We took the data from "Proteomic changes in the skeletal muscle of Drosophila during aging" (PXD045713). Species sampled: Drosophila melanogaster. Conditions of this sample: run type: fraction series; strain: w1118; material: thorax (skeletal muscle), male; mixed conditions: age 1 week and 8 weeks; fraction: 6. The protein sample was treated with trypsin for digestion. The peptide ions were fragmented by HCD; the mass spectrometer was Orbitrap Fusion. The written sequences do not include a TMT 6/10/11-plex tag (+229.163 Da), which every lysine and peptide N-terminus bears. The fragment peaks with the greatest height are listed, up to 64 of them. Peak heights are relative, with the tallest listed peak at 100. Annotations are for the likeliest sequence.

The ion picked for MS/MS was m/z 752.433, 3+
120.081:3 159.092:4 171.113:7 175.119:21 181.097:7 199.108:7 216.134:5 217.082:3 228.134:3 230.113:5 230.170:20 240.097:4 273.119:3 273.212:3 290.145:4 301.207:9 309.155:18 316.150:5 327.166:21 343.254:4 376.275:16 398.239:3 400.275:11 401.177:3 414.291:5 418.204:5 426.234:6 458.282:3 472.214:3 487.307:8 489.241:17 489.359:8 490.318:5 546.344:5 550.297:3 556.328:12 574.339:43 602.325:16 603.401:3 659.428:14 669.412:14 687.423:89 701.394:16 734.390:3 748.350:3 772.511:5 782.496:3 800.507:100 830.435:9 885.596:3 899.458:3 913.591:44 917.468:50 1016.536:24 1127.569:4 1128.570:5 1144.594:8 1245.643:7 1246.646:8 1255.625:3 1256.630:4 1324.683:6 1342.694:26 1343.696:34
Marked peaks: 171.113 is internal-PT-CO; 175.119 is y1; 181.097 is internal-PT-H2O; 199.108 is internal-PT; 217.082 is internal-SE; 228.134 is internal-QV; 230.113 is internal-TQ; 230.170 is cleaved tag; 273.119 is y2-NH3; 273.212 is a1; 290.145 is y2; 301.207 is b1; 309.155 is internal-PTQ-H2O; 316.150 is internal-VSE; 327.166 is internal-PTQ; 400.275 is b2; 401.177 is y3-NH3; 418.204 is y3; 426.234 is internal-PTQV; 472.214 is y4-NH3; 487.307 is b3; 489.241 is y4; 546.344 is a4; 556.328 is b4-H2O; 574.339 is b4; 602.325 is y5; 659.428 is a5; 669.412 is b5-H2O; 687.423 is b5; 701.394 is y6; 772.511 is a6; 782.496 is b6-H2O; 800.507 is b6; 830.435 is y7; 885.596 is a7; 899.458 is y8-H2O; 913.591 is b7; 917.468 is y8; 1016.536 is y9; 1127.569 is y10-NH3; 1128.570 is y10-NH3 isotope; 1144.594 is y10; 1245.643 is y11; 1246.646 is y11 isotope; 1324.683 is y12-H2O; 1342.694 is y12; 1343.696 is y12 isotope
Candidate peptides:
1. AVSSLLLPTQVSEVLAQDR: high, 99%
Mods: only the fixed ones | Chemical formula: C96[13C]4H172N25[15N]O32 | Calculated mass: 2254.2736 Da | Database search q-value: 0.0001 | Species: Drosophila melanogaster